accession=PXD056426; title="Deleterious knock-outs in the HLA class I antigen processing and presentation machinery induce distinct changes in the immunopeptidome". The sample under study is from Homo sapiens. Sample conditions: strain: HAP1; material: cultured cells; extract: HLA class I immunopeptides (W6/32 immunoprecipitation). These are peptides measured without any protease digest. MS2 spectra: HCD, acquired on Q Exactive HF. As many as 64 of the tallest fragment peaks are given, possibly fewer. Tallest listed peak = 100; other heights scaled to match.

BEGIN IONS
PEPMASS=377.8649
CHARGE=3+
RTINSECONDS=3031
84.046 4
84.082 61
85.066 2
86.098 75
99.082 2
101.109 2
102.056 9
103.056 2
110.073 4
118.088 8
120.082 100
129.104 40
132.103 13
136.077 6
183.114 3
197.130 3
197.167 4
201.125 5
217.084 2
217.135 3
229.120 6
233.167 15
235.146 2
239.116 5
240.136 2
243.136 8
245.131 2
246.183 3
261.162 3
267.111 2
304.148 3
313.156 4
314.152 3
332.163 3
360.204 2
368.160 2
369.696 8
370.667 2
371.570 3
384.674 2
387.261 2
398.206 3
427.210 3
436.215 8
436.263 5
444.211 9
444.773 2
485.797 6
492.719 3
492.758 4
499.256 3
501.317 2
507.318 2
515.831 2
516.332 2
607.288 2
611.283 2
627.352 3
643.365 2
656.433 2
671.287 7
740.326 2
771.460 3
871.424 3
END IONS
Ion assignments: [(132.103, "y1"), (398.206, "y3"), (499.256, "y4"), (627.352, "y5"), (492.758, "y8^2"), (261.162, "b2"), (243.136, "y2-H2O"), (369.696, "y6-H2O^2"), (233.167, "a2"), (201.125, "LD-CO internal"), (229.120, "LD internal"), (239.116, "TH internal"), (267.111, "HE internal"), (368.160, "THE internal"), (84.046, "imm(E-H2O)"), (84.082, "imm(K-NH3)"), (86.098, "imm(L/I)"), (101.109, "imm(K)"), (102.056, "imm(E)"), (110.073, "imm(H)"), (120.082, "imm(F)")]
Candidate: FLDEKTHEL
Certainty: 0.99
Alternative assignments: none found
Modifications: none; Formula: C51H78N12O17; Theoretical neutral mass: 1130.5608 Da; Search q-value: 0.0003; Organism: Homo sapiens; Neutral mass: 1130.573 Da